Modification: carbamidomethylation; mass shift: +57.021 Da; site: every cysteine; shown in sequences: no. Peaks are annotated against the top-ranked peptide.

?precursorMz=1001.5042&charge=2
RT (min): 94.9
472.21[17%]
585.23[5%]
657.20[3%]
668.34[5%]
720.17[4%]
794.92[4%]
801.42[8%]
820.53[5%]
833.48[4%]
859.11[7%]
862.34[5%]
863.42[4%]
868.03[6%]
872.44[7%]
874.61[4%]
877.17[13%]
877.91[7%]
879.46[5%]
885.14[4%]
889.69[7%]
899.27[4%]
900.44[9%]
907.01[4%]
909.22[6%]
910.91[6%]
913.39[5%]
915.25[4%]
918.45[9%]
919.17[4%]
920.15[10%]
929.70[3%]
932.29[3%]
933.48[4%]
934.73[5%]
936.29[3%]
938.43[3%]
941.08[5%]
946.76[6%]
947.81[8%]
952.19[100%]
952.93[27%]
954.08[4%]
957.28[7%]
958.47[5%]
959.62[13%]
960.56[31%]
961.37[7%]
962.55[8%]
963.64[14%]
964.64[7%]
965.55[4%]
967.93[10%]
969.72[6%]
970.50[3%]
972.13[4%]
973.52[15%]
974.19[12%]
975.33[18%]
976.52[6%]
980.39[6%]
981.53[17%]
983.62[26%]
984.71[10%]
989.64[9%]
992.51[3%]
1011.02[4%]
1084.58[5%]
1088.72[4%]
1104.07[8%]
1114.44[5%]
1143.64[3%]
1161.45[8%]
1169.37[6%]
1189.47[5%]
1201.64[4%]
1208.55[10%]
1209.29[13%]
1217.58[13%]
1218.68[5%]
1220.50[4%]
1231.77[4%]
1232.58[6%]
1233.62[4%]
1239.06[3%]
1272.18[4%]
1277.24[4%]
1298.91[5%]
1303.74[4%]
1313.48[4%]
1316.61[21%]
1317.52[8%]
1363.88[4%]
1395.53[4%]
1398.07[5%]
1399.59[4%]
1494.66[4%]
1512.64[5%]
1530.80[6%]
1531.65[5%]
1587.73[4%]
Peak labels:
* 472.21 = y4+
* 801.42 = y7+
* 872.44 = y8+
* 1217.58 = y11+
* 1316.61 = y12+
* 1587.73 = y15+
* 879.46 = y17++
* 900.44 = b9+
* 1201.64 = b12+
* 1530.80 = b15+
* 1084.58 = y10-H2O+
* 668.34 = b7-H2O+
* 981.53 = b10-H2O+
* 1399.59 = b14-H2O+
* 1512.64 = b15-H2O+
* 1218.68 = y11+ isotope
* 1317.52 = y12+ isotope
* 1531.65 = b15+ isotope
Suggested sequence: EDGLASIVDVMASELPVEK
Probability: 0.90
Not ruled out: none
Mods: none
Precursor error: -1.9 ppm
Share of listed intensity explained: 19%
Bond coverage: 8 of 18
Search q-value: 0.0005
Measured neutral mass: 2000.994 Da
Stretches of unproven order: E1-D2, G3-L4, A5-I7, V10-M11, S13-L15, P16-K19

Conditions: Proteolysis: trypsin. Fragmentation was carried out by CID. MS2 resolution: low (0.5 m/z tolerance).